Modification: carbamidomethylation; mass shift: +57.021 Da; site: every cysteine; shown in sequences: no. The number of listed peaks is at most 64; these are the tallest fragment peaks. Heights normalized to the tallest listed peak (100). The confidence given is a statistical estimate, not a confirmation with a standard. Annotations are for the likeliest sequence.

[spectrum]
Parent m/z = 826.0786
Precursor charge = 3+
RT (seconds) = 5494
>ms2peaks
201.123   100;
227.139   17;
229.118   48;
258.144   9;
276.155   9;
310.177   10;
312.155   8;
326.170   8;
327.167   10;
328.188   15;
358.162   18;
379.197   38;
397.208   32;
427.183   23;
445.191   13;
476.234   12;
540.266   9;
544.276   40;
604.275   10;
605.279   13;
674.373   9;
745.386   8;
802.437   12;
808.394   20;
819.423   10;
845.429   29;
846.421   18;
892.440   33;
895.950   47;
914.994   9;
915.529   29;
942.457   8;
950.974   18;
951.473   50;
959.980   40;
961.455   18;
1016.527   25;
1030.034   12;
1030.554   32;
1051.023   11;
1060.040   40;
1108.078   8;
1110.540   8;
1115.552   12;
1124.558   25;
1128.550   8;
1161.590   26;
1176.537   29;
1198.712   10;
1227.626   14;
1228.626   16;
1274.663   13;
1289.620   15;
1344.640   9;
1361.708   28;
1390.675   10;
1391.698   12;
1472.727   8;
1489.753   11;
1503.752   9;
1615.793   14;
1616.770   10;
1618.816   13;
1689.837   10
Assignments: y2 +EK 276.155, y5 +ERL 674.373, y6 +Q 802.437, y7 +L 915.529, y8 +D 1030.554, y9 +M 1161.590, y10 +L 1274.663, y11 +S 1361.708, y12 +Q 1489.753, y12^2 745.386, y13 +E 1618.816, y14 +A 1689.837, y14^2 845.429, y15^2 +T 895.950, y16^2 +Q 959.980, y17^2 +L 1016.527, y18^2 +S 1060.040, y19^2 +E 1124.558, b2 +DL 229.118, b3 +E 358.162, b4 +S 445.191, y2-18 258.144, y12-17 1472.727, y16-18^2 950.974, y16-17^2 951.473, y18-18^2 1051.023, y19-18^2 1115.552, b4-18 427.183, b5-18 540.266, a2 201.123
Candidate: DLESLQTAEQSLMDLQERLEK, 99%
Theoretical neutral mass: 2475.2163 Da | Backbone bonds with an ion: 16 of 20 | Source protein: Stromal interaction molecule 2 (STIM2, Q9P246) | Residues: 251-271 | Precursor neutral mass: 2475.214 Da | Stretches of unproven order: D1-L2, E17-L19, E20-K21

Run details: Sample: Homo sapiens. Experimental condition: strain: U2OS; treatment: untreated; time: 0 h; extract: His10-SUMO-2 conjugate purification (denaturing). Digestion of the proteins employed trypsin. Fragment ions were generated by HCD.